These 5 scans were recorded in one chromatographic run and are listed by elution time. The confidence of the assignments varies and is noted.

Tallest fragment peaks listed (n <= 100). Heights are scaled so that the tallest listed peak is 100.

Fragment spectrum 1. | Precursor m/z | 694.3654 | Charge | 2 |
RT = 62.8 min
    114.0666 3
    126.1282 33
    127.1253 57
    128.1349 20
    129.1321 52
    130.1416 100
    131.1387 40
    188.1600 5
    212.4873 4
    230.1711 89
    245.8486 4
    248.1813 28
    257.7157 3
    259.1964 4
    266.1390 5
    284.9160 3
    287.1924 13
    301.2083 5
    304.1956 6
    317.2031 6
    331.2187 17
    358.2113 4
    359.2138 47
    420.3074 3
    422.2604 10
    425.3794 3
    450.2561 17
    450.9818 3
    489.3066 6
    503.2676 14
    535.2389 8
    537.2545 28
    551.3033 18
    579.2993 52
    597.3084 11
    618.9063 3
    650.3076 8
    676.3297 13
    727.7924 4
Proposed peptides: no peptide assigned

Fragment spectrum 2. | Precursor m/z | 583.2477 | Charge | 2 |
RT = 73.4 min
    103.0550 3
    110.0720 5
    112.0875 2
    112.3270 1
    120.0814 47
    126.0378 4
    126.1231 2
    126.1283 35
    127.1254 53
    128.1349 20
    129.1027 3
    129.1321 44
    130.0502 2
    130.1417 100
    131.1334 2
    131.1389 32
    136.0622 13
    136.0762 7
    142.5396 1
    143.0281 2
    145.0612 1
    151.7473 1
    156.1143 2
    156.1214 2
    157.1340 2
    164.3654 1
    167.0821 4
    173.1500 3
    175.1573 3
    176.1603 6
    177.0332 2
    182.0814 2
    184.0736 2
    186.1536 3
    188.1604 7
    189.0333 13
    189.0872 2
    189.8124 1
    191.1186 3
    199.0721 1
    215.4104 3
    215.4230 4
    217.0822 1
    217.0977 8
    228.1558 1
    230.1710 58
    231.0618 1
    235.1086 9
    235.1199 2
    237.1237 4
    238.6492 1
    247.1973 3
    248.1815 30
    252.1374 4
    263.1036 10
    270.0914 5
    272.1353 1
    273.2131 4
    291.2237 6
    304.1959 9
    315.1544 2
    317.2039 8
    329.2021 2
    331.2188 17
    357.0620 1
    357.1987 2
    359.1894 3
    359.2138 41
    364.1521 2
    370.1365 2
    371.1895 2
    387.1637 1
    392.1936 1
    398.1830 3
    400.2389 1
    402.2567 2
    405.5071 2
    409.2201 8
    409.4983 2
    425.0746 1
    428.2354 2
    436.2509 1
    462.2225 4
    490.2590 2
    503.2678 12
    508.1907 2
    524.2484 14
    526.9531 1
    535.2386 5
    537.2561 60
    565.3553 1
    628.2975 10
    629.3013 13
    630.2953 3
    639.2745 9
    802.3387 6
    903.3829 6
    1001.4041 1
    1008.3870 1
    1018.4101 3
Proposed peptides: {"FDTYDDRAY": 0.90}
Elemental formula: C52H68N12O19
Calculated mass: 1164.4724 Da
Intensity explained: 14%
Bonds covered: 7 of 8
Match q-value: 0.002
Order taken from the database: R7-A8
Interpreted peaks:
182.0814 → y1
409.2201 → y3
524.2484 → y4
639.2745 → y5
802.3387 → y6
903.3829 → y7
1018.4101 → y8
263.1036 → b2
364.1521 → b3
392.1936 → y3-NH3
235.1086 → a2
112.0875 → R-NH3 immonium
120.0814 → F immonium
136.0762 → Y immonium

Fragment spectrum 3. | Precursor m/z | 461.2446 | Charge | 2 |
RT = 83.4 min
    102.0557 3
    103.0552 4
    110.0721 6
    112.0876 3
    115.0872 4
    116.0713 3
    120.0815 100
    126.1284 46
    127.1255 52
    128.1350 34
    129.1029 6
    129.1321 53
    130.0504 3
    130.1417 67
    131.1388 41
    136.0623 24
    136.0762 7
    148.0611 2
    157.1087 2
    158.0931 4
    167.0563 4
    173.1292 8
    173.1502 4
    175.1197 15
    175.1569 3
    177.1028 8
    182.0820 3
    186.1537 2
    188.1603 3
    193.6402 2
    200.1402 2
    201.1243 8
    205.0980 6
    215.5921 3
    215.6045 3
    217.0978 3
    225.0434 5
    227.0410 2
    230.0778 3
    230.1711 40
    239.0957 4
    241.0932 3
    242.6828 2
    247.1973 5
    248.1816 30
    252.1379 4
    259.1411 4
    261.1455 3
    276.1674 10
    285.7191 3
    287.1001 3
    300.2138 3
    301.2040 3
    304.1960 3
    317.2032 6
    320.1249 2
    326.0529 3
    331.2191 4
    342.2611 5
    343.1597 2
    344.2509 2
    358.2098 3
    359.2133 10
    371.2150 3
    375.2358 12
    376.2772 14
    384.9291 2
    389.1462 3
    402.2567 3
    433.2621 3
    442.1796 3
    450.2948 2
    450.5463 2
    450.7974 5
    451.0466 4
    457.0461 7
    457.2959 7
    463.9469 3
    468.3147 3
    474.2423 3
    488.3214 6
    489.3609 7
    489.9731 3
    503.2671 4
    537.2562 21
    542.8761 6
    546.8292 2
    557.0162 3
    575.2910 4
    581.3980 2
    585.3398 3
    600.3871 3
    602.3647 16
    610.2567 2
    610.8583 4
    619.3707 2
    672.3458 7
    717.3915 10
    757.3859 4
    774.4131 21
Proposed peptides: {"FGDNLVTR": 0.99}
Elemental formula: C40H64N12O13
Calculated mass: 920.4716 Da
Intensity explained: 26%
Bonds covered: 7 of 7
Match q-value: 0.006
Order taken from the database: none
Interpreted peaks:
175.1197 → y1
276.1674 → y2
375.2358 → y3
488.3214 → y4
602.3647 → y5
717.3915 → y6
774.4131 → y7
205.0980 → b2
320.1249 → b3
157.1087 → y1-H2O
158.0931 → y1-NH3
259.1411 → y2-NH3
358.2098 → y3-NH3
585.3398 → y5-NH3
757.3859 → y7-NH3
177.1028 → a2
287.1001 → int(GDN)
343.1597 → int(DNL)
112.0876 → R-NH3 immonium
120.0815 → F immonium

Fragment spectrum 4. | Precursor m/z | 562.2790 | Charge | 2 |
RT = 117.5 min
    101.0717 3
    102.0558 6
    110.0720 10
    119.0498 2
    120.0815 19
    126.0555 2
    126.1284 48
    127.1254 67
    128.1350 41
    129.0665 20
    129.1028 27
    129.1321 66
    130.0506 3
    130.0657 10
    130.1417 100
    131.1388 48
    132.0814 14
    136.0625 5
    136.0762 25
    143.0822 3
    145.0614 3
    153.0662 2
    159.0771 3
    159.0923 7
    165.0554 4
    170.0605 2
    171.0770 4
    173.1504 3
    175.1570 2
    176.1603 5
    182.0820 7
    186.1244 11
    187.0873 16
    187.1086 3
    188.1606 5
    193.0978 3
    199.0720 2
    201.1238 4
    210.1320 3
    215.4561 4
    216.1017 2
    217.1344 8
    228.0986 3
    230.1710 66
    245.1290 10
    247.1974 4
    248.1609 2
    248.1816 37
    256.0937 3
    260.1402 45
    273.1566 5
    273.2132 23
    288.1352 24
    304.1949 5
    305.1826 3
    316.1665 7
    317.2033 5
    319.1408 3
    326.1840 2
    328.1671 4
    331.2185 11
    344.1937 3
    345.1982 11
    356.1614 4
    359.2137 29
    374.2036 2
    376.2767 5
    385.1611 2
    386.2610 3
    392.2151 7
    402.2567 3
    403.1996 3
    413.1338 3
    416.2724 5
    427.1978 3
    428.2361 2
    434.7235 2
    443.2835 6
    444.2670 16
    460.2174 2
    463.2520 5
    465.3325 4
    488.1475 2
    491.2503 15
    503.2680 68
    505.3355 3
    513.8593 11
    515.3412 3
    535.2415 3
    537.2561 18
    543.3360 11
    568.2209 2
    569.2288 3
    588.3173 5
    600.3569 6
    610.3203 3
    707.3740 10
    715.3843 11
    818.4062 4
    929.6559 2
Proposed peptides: {"TWEPFASGKT": 0.90}
Elemental formula: C52H74N12O16
Calculated mass: 1122.5346 Da
Intensity explained: 12%
Bonds covered: 7 of 9
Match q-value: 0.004
Order taken from the database: T1-W2, K9-T10
Interpreted peaks:
248.1609 → y2
305.1826 → y3
392.2151 → y4
463.2520 → y5
610.3203 → y6
707.3740 → y7
288.1352 → b2
102.0558 → y1-H2O
374.2036 → y4-H2O
818.4062 → y8-H2O
260.1402 → a2
120.0815 → F immonium
159.0923 → W immonium

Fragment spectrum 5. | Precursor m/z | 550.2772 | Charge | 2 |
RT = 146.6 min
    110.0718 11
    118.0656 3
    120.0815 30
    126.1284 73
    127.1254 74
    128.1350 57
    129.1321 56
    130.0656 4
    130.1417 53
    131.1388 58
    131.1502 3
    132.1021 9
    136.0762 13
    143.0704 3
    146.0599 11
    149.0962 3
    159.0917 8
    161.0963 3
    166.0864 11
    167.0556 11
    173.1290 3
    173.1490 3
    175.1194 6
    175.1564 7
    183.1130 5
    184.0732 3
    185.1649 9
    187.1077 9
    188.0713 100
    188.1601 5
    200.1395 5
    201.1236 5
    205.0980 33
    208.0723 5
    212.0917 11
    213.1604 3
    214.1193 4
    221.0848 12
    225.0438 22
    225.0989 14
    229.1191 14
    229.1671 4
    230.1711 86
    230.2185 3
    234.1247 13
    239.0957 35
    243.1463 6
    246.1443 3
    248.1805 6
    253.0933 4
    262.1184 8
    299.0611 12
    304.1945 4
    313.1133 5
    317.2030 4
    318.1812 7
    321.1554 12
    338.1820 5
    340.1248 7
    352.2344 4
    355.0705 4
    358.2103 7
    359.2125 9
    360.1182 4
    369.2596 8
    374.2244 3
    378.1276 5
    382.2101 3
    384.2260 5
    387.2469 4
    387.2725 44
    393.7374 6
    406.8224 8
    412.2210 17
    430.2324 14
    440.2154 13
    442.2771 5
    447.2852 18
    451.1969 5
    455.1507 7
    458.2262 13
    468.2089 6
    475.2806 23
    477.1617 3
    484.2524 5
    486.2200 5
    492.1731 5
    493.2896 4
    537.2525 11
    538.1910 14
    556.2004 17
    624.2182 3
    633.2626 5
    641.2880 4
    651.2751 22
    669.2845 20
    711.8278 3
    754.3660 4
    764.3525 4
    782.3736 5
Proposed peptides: {"SHDDTILIW": 0.90}
Elemental formula: C50H74N12O16
Calculated mass: 1098.5346 Da
Intensity explained: 13%
Bonds covered: 7 of 8
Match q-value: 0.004
Order taken from the database: S1-H2
Interpreted peaks:
205.0980 → y1
318.1812 → y2
225.0989 → b2
340.1248 → b3
455.1507 → b4
556.2004 → b5
669.2845 → b6
782.3736 → b7
538.1910 → b5-H2O
651.2751 → b6-H2O
764.3525 → b7-H2O
641.2880 → a6
110.0718 → H immonium
159.0917 → W immonium

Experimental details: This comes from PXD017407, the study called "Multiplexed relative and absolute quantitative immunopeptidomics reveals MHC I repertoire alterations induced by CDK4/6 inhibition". Source organism: Homo sapiens. No protease was added before measurement. Spectra were acquired by HCD fragmentation; the instrument was Q Exactive HF.